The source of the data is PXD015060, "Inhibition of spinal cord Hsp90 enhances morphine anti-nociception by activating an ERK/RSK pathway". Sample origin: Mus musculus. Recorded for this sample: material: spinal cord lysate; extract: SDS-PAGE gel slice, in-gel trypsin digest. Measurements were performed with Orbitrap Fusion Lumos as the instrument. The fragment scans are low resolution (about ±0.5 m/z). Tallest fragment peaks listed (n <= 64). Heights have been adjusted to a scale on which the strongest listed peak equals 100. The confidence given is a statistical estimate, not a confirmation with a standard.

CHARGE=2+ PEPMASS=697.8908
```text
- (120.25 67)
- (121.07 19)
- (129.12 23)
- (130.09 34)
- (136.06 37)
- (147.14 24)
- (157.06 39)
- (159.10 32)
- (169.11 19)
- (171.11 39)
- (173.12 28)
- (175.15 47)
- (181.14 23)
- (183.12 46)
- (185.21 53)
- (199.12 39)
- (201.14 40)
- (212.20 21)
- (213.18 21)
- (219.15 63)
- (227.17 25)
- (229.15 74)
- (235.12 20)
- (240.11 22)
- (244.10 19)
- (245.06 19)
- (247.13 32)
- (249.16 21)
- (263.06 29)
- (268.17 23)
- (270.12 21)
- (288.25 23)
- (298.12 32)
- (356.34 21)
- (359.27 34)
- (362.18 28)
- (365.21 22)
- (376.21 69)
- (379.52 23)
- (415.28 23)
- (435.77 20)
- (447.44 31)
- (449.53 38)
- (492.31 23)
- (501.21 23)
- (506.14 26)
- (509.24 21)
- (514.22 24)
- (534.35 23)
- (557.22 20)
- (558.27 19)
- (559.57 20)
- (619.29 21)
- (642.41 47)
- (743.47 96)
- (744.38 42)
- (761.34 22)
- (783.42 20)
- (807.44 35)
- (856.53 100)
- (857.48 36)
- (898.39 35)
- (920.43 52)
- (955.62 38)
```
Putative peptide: LDFVLTSLM[Oxidation]ALR 99%
Chemical formula: C63H107N15O18S; Bond coverage: 8 of 11; Neutral mass: 1393.767 Da; Residues whose order the peaks leave open: L1-D2, T6-S7, L8-M9
Marked peaks: imm F (120.25), y1-H2O (157.06), y1 (175.15), a2 (201.14), b2 (229.15), y2-H2O (270.12), y2 (288.25), y3 (359.27), b3 (376.21), y5 (619.29), y7 (807.44), y8 (920.43)